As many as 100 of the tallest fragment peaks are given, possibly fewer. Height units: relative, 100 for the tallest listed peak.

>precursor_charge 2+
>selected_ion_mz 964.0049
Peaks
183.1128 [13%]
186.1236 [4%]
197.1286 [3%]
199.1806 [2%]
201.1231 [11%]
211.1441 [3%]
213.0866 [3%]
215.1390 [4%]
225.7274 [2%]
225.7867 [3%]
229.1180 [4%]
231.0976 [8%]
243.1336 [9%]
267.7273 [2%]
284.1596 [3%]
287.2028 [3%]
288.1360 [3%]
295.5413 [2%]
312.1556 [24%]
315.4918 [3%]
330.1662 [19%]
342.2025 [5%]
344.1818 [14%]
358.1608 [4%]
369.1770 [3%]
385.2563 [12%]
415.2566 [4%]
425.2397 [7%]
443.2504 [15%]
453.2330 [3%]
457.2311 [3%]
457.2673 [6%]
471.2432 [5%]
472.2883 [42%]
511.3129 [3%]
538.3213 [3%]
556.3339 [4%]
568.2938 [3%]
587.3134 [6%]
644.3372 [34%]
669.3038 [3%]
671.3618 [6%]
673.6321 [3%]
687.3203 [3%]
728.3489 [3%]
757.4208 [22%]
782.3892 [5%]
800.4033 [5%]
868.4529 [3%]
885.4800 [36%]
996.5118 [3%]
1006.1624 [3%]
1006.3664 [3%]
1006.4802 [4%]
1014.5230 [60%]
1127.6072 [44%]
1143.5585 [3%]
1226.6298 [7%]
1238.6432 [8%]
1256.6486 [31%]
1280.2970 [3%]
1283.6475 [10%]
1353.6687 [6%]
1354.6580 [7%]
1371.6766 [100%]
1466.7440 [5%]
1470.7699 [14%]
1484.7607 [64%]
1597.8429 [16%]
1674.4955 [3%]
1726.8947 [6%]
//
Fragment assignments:
- y3, 385.26
- y4, 472.29
- y5, 587.31
- y6, 644.34
- y7, 757.42
- y8, 885.48
- y9, 1014.52
- y10, 1127.61
- y11, 1256.65
- y12, 1371.68
- y13, 1484.76
- y14, 1597.84
- y15, 1726.89
- b2, 201.12
- b3, 330.17
- b4, 443.25
- b5, 556.33
- b6, 671.36
- b7, 800.40
- y8-NH3, 868.45
- y9-H2O, 996.51
- y11-H2O, 1238.64
- y12-H2O, 1353.67
- y12-NH3, 1354.66
- y13-H2O, 1466.74
- b2-H2O, 183.11
- b3-H2O, 312.16
- b4-H2O, 425.24
- b5-H2O, 538.32
- b7-H2O, 782.39
- a4, 415.26
- int(PI), 211.14
- int(TE-H2O), 213.09
- int(EL-CO), 215.14
- int(LD), 229.12
- int(TE), 231.10
- int(EL), 243.13
- int(LLD), 342.20
- int(TEL), 344.18
- int(LDE), 358.16
- int(TELL), 457.27
- int(ELLD), 471.24
Putative peptide: VTELLDELEQLGDSPIR, probability 0.99
Formula: C83H139N21O31
Monoisotopic mass: 1925.9946 Da
Precursor error: +0.3 ppm
Explained intensity: 87%
Backbone bonds with an ion: 13 of 16
Protein match: Peroxisomal membrane protein import receptor PEX19 (PEX19, Q07418)
Residues: 284-300
Taxon: Saccharomyces cerevisiae
Neutral mass: 1925.995 Da
Order taken from the database: V1-T2, P15-R17

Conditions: The sample was sourced from Saccharomyces cerevisiae. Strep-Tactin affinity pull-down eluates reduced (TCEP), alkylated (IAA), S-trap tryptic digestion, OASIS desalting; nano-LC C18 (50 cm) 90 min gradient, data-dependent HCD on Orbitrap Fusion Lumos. Recorded for this sample: material: affinity pull-down eluate. The sample was digested using trypsin. Tandem mass spectra were obtained on Orbitrap Fusion Lumos. The peak lists were processed by MaxQuant, which moves fragments of known charge to their 1+ m/z.